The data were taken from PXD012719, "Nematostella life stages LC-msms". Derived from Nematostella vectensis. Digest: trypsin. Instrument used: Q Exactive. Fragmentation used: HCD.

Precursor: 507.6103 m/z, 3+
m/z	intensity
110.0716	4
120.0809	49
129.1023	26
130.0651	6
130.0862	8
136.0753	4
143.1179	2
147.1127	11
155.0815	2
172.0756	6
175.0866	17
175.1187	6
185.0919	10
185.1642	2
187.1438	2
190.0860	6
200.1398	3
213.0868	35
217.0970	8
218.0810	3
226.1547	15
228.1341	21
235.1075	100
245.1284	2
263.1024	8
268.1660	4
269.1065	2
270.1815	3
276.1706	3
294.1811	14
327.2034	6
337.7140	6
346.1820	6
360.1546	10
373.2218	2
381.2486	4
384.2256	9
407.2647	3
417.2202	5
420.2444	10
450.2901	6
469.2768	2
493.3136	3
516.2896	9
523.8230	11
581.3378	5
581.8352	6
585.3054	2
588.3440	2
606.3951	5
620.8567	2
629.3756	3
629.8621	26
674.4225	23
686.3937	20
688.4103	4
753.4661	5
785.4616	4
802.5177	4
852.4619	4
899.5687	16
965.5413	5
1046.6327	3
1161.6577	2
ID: DFPDFPKPGIIFK
Assignment confidence: firm, 99%
Other candidates: n/a
Modifications: none
Elemental formula: C76H109N15O18
Theoretical neutral mass: 1519.8075 Da
Mass error: +1.0 ppm
Matched intensity: 71%
Cleavages seen: 9 of 12
Organism: Nematostella vectensis
Measured neutral mass: 1519.809 Da
Stretches of unproven order: D1-F2, P8-I10
Fragment ions: y1 at 147.1127; y2 at 294.1811; y3 at 407.2647; y6 at 674.4225; y6^2 at 337.7140; y7 at 802.5177; y8 at 899.5687; y8^2 at 450.2901; y9 at 1046.6327; y9^2 at 523.8230; y10 at 1161.6577; y10^2 at 581.3378; y11^2 at 629.8621; y11^3 at 420.2444; b2 at 263.1024; b3 at 360.1546; y1-18 at 129.1023; y1-17 at 130.0862; y2-18 at 276.1706; y11-18^2 at 620.8567; a2 at 235.1075; PG internal at 155.0815; PD-28 internal at 185.0919; PD internal at 213.0868; PK internal at 226.1547; FP internal at 245.1284; PGI internal at 268.1660; FPK internal at 373.2218; PGII internal at 381.2486; PKPGI internal at 493.3136; PDFPK internal at 585.3054; PKPGII internal at 606.3951; imm F at 120.0809; y10^2+i at 581.8352